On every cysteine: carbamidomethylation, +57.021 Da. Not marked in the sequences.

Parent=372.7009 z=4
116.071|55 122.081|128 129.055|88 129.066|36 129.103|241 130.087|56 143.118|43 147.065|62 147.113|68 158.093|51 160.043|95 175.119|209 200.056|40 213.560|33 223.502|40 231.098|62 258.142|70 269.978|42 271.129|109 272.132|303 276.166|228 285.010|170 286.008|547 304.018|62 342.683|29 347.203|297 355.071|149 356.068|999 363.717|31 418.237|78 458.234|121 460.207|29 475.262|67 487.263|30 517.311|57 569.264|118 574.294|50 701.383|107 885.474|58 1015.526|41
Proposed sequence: KLTKDDPSQQATR (prob. 0.99)
Modifications: none | Formula: C61H106N20O23 | Error: +0.4 ppm | Share of listed intensity explained: 23% | Cleavages seen: 6 of 12 | Stretches of unproven order: K1-D6, P7-S8
Annotated peaks: 347.203 is y3, 276.166 is y2, 175.119 is y1, 458.234 is y4-NH3, 701.383 is b6, 475.262 is y4, 885.474 is b8, 158.093 is y1-NH3, 460.207 is internal TKDD, 342.683 is b6-NH3++

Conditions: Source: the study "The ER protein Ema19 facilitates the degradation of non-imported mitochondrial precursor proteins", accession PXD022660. Species in the dataset: Chlamydomonas reinhardtii and Saccharomyces cerevisiae. Peptides were produced with trypsin as the protease. Instrument of acquisition: Q Exactive HF. The peak lists were processed by MaxQuant, which moves fragments of known charge to their 1+ m/z.